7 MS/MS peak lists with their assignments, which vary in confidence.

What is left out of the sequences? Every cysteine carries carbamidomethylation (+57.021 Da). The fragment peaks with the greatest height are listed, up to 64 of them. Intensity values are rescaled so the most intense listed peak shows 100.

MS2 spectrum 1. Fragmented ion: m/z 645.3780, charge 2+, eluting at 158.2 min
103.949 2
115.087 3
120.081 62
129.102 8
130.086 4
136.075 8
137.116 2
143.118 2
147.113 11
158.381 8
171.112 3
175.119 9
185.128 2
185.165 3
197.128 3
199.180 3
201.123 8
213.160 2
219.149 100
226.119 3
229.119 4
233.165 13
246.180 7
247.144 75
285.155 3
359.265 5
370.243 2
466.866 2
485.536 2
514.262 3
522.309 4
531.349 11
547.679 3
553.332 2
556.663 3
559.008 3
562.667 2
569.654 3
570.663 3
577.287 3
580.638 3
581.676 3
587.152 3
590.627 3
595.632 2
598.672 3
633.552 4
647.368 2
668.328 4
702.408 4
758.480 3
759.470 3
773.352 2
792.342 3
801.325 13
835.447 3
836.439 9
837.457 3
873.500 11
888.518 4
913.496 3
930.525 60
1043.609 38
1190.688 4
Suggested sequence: VFIGN(+0.98)LNTALVK
ID confidence: 0.50
Next best: VFIGNLN(+0.98)TALVK (prob. 0.45)
Annotation under the best match:
103.949 2 unknown
115.087 3 unknown
120.081 62 imm. F
129.102 8 y1-H2O
130.086 4 y1-NH3
136.075 8 unknown
137.116 2 unknown
143.118 2 int IG-CO
147.113 11 y1
158.381 8 unknown
171.112 3 int IG
175.119 9 unknown
185.128 2 int AL
185.165 3 int LV-CO
197.128 3 unknown
199.180 3 unknown
201.123 8 int N(+0.98)L-CO
213.160 2 int LV
219.149 100 a2
226.119 3 unknown
229.119 4 int N(+0.98)L
233.165 13 unknown
246.180 7 y2
247.144 75 b2
285.155 3 unknown
359.265 5 y3
370.243 2 unknown
466.866 2 unknown
485.536 2 unknown
514.262 3 b5-H2O
522.309 4 y10^2
531.349 11 y5
547.679 3 unknown
553.332 2 unknown
556.663 3 unknown
559.008 3 unknown
562.667 2 unknown
569.654 3 unknown
570.663 3 unknown
577.287 3 unknown
580.638 3 unknown
581.676 3 unknown
587.152 3 unknown
590.627 3 unknown
595.632 2 unknown
598.672 3 unknown
633.552 4 unknown
647.368 2 unknown
668.328 4 unknown
702.408 4 unknown
758.480 3 y7
759.470 3 unknown
773.352 2 unknown
792.342 3 unknown
801.325 13 unknown
835.447 3 unknown
836.439 9 unknown
837.457 3 unknown
873.500 11 y8
888.518 4 unknown
913.496 3 y9-NH3
930.525 60 y9
1043.609 38 y10
1190.688 4 y11

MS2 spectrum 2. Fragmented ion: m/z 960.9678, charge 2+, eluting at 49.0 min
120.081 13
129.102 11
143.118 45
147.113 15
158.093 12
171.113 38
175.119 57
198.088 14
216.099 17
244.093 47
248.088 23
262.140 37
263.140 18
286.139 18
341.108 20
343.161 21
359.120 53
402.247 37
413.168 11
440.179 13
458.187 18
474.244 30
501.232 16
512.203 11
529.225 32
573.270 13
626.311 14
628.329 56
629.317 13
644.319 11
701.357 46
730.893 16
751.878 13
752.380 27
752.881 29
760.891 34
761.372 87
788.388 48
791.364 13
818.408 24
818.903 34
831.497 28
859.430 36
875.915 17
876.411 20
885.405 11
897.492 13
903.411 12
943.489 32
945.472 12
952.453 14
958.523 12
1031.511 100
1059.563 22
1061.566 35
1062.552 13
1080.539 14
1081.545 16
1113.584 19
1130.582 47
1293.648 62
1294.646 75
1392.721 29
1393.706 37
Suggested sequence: AVDN(+0.98)QVYVATASPARDDK
ID confidence: 0.85
Next best: AVDNQ(+0.98)VYVATASPARDDK (prob. 0.10)
Formula: C81H129N23O31
Matched intensity: 55%
Bond coverage: 12 of 17
Residues whose order the peaks leave open: A1-V2, A9-T10, P13-D16
Annotation under the best match:
120.081 13 unknown
129.102 11 y1-H2O
143.118 45 a2
147.113 15 y1
158.093 12 unknown
171.113 38 b2
175.119 57 unknown
198.088 14 unknown
216.099 17 unknown
244.093 47 unknown
248.088 23 unknown
262.140 37 y2
263.140 18 unknown
286.139 18 b3
341.108 20 unknown
343.161 21 int N(+0.98)QV
359.120 53 int DN(+0.98)Q
402.247 37 unknown
413.168 11 unknown
440.179 13 unknown
458.187 18 int VDN(+0.98)Q
474.244 30 unknown
501.232 16 a5
512.203 11 b5-NH3
529.225 32 b5
573.270 13 unknown
626.311 14 unknown
628.329 56 unknown
629.317 13 unknown
644.319 11 unknown
701.357 46 y6
730.893 16 unknown
751.878 13 y14-H2O^2
752.380 27 y14-NH3^2
752.881 29 y14-NH3^2 M+1
760.891 34 y14^2
761.372 87 unknown
788.388 48 y7
791.364 13 b7
818.408 24 y15^2
818.903 34 y15^2 M+1
831.497 28 unknown
859.430 36 y8
875.915 17 y16^2
876.411 20 y16^2 M+1
885.405 11 unknown
897.492 13 unknown
903.411 12 unknown
943.489 32 unknown
945.472 12 unknown
952.453 14 precursor-NH3^2
958.523 12 unknown
1031.511 100 y10
1059.563 22 unknown
1061.566 35 unknown
1062.552 13 unknown
1080.539 14 unknown
1081.545 16 unknown
1113.584 19 unknown
1130.582 47 y11
1293.648 62 y12
1294.646 75 y12 M+1
1392.721 29 y13
1393.706 37 unknown

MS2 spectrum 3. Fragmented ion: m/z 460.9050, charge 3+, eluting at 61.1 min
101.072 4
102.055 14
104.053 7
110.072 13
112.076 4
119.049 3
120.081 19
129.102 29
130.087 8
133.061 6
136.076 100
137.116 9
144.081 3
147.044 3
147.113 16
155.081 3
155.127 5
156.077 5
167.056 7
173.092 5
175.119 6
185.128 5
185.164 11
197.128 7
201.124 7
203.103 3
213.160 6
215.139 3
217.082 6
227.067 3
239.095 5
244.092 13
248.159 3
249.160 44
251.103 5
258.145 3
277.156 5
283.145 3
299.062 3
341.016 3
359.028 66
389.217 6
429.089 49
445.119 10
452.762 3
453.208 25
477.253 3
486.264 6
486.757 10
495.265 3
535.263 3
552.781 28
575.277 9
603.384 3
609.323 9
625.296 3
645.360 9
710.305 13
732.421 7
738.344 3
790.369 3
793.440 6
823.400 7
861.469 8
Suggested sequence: YIDQEELNKTK
ID confidence: 0.99
Formula: C60H97N15O22
Matched intensity: 42%
Bond coverage: 8 of 10
Residues whose order the peaks leave open: L7-K9
Annotation:
101.072 4 imm. Q
102.055 14 imm. E
104.053 7 unknown
110.072 13 unknown
112.076 4 unknown
119.049 3 unknown
120.081 19 unknown
129.102 29 y1-H2O
130.087 8 y1-NH3
133.061 6 unknown
136.076 100 imm. Y
137.116 9 unknown
144.081 3 unknown
147.044 3 unknown
147.113 16 y1
155.081 3 unknown
155.127 5 unknown
156.077 5 unknown
167.056 7 unknown
173.092 5 unknown
175.119 6 unknown
185.128 5 unknown
185.164 11 unknown
197.128 7 unknown
201.124 7 unknown
203.103 3 unknown
213.160 6 unknown
215.139 3 unknown
217.082 6 unknown
227.067 3 unknown
239.095 5 unknown
244.092 13 unknown
248.159 3 y2
249.160 44 a2
251.103 5 unknown
258.145 3 unknown
277.156 5 b2
283.145 3 unknown
299.062 3 unknown
341.016 3 unknown
359.028 66 unknown
389.217 6 unknown
429.089 49 unknown
445.119 10 unknown
452.762 3 unknown
453.208 25 unknown
477.253 3 unknown
486.264 6 y8-H2O^2
486.757 10 y8-NH3^2
495.265 3 y8^2
535.263 3 unknown
552.781 28 y9^2
575.277 9 unknown
603.384 3 y5
609.323 9 y10^2
625.296 3 unknown
645.360 9 unknown
710.305 13 unknown
732.421 7 y6
738.344 3 unknown
790.369 3 unknown
793.440 6 unknown
823.400 7 unknown
861.469 8 y7

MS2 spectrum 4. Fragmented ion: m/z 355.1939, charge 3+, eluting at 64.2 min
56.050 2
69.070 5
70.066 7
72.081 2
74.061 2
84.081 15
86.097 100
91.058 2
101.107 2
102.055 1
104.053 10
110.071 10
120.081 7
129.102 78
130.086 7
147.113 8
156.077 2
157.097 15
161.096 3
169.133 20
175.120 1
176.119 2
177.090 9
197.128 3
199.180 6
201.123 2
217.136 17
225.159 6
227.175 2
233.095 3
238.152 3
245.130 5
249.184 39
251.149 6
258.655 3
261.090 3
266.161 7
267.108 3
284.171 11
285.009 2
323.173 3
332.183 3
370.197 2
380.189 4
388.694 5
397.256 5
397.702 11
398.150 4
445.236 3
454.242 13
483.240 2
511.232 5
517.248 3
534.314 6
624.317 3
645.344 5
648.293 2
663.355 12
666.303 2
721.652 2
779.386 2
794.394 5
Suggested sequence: (+43.01)-ILMEHIHK
ID confidence: 0.99
Formula: C47H78N14O12S
Matched intensity: 73%
Bond coverage: 7 of 7
Residues whose order the peaks leave open: none
Annotation:
56.050 2 unknown
69.070 5 unknown
70.066 7 unknown
72.081 2 unknown
74.061 2 y1^2
84.081 15 imm. K-NH3
86.097 100 imm. L/I
91.058 2 unknown
101.107 2 imm. K
102.055 1 imm. E
104.053 10 imm. M
110.071 10 imm. H
120.081 7 unknown
129.102 78 a1
130.086 7 y1-NH3
147.113 8 y1
156.077 2 unknown
157.097 15 b1
161.096 3 unknown
169.133 20 unknown
175.120 1 unknown
176.119 2 unknown
177.090 9 unknown
197.128 3 unknown
199.180 6 unknown
201.123 2 unknown
217.136 17 int LM-CO
225.159 6 unknown
227.175 2 unknown
233.095 3 int ME-CO
238.152 3 unknown
245.130 5 int LM
249.184 39 unknown
251.149 6 int HI
258.655 3 unknown
261.090 3 int ME
266.161 7 y2-H2O
267.108 3 int EH
284.171 11 y2
285.009 2 unknown
323.173 3 y5-H2O^2
332.183 3 y5^2
370.197 2 unknown
380.189 4 int EHI
388.694 5 y6-H2O^2
397.256 5 y3
397.702 11 y6^2
398.150 4 int MEH
445.236 3 y7-H2O^2
454.242 13 y7^2
483.240 2 unknown
511.232 5 int LMEH
517.248 3 int EHIH
534.314 6 y4
624.317 3 unknown
645.344 5 y5-H2O
648.293 2 unknown
663.355 12 y5
666.303 2 unknown
721.652 2 unknown
779.386 2 unknown
794.394 5 y6

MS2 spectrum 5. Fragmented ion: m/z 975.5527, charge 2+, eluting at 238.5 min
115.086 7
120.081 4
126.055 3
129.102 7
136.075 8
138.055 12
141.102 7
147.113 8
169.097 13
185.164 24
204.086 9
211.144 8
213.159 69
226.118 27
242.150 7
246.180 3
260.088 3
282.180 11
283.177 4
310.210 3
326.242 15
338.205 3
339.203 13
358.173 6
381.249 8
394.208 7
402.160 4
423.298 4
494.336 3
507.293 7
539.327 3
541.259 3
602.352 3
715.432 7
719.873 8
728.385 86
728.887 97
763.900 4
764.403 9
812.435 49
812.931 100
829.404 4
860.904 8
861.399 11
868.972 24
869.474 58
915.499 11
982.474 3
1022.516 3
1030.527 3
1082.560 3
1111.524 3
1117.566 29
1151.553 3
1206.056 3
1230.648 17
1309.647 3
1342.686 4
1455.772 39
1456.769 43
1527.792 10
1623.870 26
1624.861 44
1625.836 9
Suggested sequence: LVLPAPQISDAELQEVVK at M+1
ID confidence: 0.90
Formula: C88H149N21O28
Matched intensity: 87%
Bond coverage: 12 of 17
Residues whose order the peaks leave open: L1-V2, P6-Q7, A11-E12, Q14-V16
Annotation:
115.086 7 unknown
120.081 4 unknown
126.055 3 unknown
129.102 7 y1-H2O
136.075 8 unknown
138.055 12 unknown
141.102 7 int PA-CO
147.113 8 y1
169.097 13 int PA
185.164 24 a2
204.086 9 unknown
211.144 8 int LP
213.159 69 b2
226.118 27 int PQ
242.150 7 int QI
246.180 3 y2
260.088 3 unknown
282.180 11 int LPA
283.177 4 unknown
310.210 3 int VLP
326.242 15 b3
338.205 3 unknown
339.203 13 int PQI
358.173 6 unknown
381.249 8 int VLPA
394.208 7 int PAPQ
402.160 4 unknown
423.298 4 b4
494.336 3 b5
507.293 7 int PAPQI
539.327 3 unknown
541.259 3 int PQISD
602.352 3 y5
715.432 7 y6
719.873 8 y13-NH3^2
728.385 86 y13^2
728.887 97 y13^2 M+1
763.900 4 y14^2
764.403 9 y14^2 M+1
812.435 49 y15^2
812.931 100 y15^2 M+1
829.404 4 unknown
860.904 8 unknown
861.399 11 unknown
868.972 24 y16^2
869.474 58 y16^2 M+1
915.499 11 y8
982.474 3 unknown
1022.516 3 unknown
1030.527 3 y9
1082.560 3 unknown
1111.524 3 unknown
1117.566 29 y10
1151.553 3 unknown
1206.056 3 unknown
1230.648 17 y11
1309.647 3 unknown
1342.686 4 unknown
1455.772 39 y13
1456.769 43 y13 M+1
1527.792 10 unknown
1623.870 26 y15
1624.861 44 y15 M+1
1625.836 9 unknown

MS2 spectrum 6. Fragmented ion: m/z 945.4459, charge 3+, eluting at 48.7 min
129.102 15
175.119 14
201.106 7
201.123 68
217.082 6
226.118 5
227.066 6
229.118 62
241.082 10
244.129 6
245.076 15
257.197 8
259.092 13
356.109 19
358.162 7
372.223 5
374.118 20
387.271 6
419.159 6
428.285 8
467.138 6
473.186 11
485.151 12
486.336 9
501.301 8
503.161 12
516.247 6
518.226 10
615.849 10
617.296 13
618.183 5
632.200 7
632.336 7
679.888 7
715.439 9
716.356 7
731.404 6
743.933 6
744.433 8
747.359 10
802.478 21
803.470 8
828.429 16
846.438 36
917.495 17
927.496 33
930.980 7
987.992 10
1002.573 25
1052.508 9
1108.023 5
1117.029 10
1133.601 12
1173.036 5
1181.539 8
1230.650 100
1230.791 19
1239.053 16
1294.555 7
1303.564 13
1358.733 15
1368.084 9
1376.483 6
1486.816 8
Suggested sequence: VEEDEEEDEEDKKPMSLSTQVVLR
ID confidence: 0.99
Formula: C117H192N30O49S
Matched intensity: 37%
Bond coverage: 12 of 23
Residues whose order the peaks leave open: V1-E2, D8-D11, P14-L17, T19-Q20, V22-L23
Annotation:
129.102 15 unknown
175.119 14 y1
201.106 7 unknown
201.123 68 a2
217.082 6 unknown
226.118 5 unknown
227.066 6 unknown
229.118 62 b2
241.082 10 unknown
244.129 6 unknown
245.076 15 unknown
257.197 8 unknown
259.092 13 unknown
356.109 19 int EED-H2O
358.162 7 b3
372.223 5 int DKK
374.118 20 int EED
387.271 6 y3
419.159 6 unknown
428.285 8 unknown
467.138 6 unknown
473.186 11 b4
485.151 12 unknown
486.336 9 y4
501.301 8 unknown
503.161 12 int EEDE
516.247 6 int PMSLS
518.226 10 unknown
615.849 10 y11^2
617.296 13 int PMSLST
618.183 5 unknown
632.200 7 unknown
632.336 7 unknown
679.888 7 y12^2
715.439 9 y6
716.356 7 unknown
731.404 6 unknown
743.933 6 y13^2
744.433 8 y13^2 M+1
747.359 10 unknown
802.478 21 y7
803.470 8 unknown
828.429 16 unknown
846.438 36 unknown
917.495 17 unknown
927.496 33 unknown
930.980 7 unknown
987.992 10 y17^2
1002.573 25 unknown
1052.508 9 unknown
1108.023 5 unknown
1117.029 10 unknown
1133.601 12 unknown
1173.036 5 unknown
1181.539 8 unknown
1230.650 100 unknown
1230.791 19 unknown
1239.053 16 unknown
1294.555 7 unknown
1303.564 13 unknown
1358.733 15 unknown
1368.084 9 unknown
1376.483 6 unknown
1486.816 8 unknown

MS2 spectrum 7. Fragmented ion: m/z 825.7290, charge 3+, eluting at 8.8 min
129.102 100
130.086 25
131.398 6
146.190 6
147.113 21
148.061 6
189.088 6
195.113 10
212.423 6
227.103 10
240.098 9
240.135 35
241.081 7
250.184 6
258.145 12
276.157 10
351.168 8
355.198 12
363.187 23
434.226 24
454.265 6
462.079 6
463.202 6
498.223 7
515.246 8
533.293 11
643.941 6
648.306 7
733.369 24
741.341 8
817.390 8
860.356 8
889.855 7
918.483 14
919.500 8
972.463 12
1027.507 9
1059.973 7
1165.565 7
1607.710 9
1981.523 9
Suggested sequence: KEQEPEKVDTEEDGKAEVASEK
ID confidence: 0.90
Formula: C102H167N27O44
Matched intensity: 70%
Bond coverage: 10 of 21
Residues whose order the peaks leave open: K1-E2, Q3-E4, P5-E6, K7-D13, G14-K15, A16-E17
Annotation:
129.102 100 y1-H2O
130.086 25 y1-NH3
131.398 6 unknown
146.190 6 unknown
147.113 21 y1
148.061 6 unknown
189.088 6 unknown
195.113 10 unknown
212.423 6 unknown
227.103 10 int EP
240.098 9 unknown
240.135 35 b2-H2O
241.081 7 unknown
250.184 6 unknown
258.145 12 b2
276.157 10 y2
351.168 8 unknown
355.198 12 int PEK
363.187 23 y3
434.226 24 y4
454.265 6 int PEKV
462.079 6 unknown
463.202 6 unknown
498.223 7 b4-NH3
515.246 8 b4
533.293 11 y5
643.941 6 unknown
648.306 7 b11-H2O^2
733.369 24 y7
741.341 8 b6
817.390 8 unknown
860.356 8 unknown
889.855 7 unknown
918.483 14 y9
919.500 8 unknown
972.463 12 y18-NH3^2
1027.507 9 unknown
1059.973 7 unknown
1165.565 7 unknown
1607.710 9 unknown
1981.523 9 unknown

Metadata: The sample was obtained from Homo sapiens. The digesting enzyme was trypsin. Ion dissociation was performed by HCD.